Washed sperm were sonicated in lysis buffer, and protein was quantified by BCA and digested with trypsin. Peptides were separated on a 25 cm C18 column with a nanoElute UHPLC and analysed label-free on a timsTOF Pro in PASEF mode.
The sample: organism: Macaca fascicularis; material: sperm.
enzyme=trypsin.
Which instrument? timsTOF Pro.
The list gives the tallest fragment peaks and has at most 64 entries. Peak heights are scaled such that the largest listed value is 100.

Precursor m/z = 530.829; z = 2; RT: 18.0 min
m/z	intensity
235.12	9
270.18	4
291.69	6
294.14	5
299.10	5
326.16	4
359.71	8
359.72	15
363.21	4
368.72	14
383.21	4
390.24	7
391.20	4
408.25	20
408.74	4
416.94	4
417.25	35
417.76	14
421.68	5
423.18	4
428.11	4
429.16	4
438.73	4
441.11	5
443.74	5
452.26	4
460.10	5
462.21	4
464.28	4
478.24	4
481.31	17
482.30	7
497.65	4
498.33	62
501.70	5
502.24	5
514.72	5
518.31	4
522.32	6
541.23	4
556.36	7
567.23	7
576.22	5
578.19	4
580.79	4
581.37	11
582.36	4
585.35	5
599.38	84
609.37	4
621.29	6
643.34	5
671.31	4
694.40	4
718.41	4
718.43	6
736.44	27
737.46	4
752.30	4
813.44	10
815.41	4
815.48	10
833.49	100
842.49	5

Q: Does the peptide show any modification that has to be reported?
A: No reportable modification.

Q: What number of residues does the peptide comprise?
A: The peptide has 9 residues.

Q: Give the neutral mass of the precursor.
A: From (m/z − 1.00728) × 2 we get 1059.643 Da.

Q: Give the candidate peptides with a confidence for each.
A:
#1 VKPHTPLIR, probability 99%

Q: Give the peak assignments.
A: y(4) (498.33); y(5) (599.38); y(6) (736.44); y(6)++ (368.72); y(7) (833.49); y(7)++ (417.25); y(4)-NH3 (481.31); y(5)-H2O (581.37); y(6)-H2O (718.43); y(6)-H2O++ (359.72); y(7)-H2O (815.48); y(7)-H2O++ (408.25); p-NH3++ (522.32); int(PH) (235.12); int(KPH) (363.21)

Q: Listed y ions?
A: y4, y5, y6 and y7.

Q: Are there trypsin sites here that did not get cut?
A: There are none.

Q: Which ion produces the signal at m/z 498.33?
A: The ion y(4) gives the peak at m/z 498.33; it corresponds to the last 4 residues (PLIR), charge 1+.